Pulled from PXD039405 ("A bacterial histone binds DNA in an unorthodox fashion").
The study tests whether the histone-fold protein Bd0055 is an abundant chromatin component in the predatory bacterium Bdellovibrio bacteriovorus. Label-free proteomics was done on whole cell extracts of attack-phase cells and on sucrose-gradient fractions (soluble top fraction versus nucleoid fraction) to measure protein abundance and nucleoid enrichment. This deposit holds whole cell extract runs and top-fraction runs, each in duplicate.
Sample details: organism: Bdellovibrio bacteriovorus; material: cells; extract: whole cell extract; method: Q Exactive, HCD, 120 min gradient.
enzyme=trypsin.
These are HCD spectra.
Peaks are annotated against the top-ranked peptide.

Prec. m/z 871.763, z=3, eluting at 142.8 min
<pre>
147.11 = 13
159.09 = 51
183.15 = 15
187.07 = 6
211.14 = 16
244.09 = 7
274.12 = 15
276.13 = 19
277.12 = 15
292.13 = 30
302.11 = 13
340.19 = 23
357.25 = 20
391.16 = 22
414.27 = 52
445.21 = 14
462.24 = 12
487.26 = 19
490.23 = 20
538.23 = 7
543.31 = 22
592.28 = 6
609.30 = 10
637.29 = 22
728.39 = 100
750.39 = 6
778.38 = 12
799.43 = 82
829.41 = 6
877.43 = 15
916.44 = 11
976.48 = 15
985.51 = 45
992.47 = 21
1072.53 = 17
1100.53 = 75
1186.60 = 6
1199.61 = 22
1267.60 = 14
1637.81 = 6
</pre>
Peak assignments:
147.11	y1
357.25	y3
414.27	y4
543.31	y5
728.39	y7
799.43	y8
985.51	y9
1100.53	y10
1199.61	y11
1637.81	y15
391.16	b4
490.23	b5
637.29	b6
976.48	b9
1267.60	b12
462.24	a5
183.15	int(PL-CO)
187.07	int(GE)
211.14	int(PL)
244.09	int(GGE)
274.12	int(DW-CO)
277.12	int(EF)
292.13	int(FSG)
302.11	int(DW)
340.19	int(PLE)
487.26	int(FPLE)
159.09	Imm-W
Possible identities:
1) FGGEVFPLEFSGFVDWAGQEGPLK (prob. 0.99)
Calculated mass: 2612.2587 Da
Matched intensity: 83%
Cleavages seen: 14 of 23
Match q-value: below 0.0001
Protein match: DUF5020 domain-containing protein (B9G79_03115, A0A1Z3N5E7)
Position in protein: 170-193
Species: Bdellovibrio bacteriovorus
Neutral mass: 2612.267 Da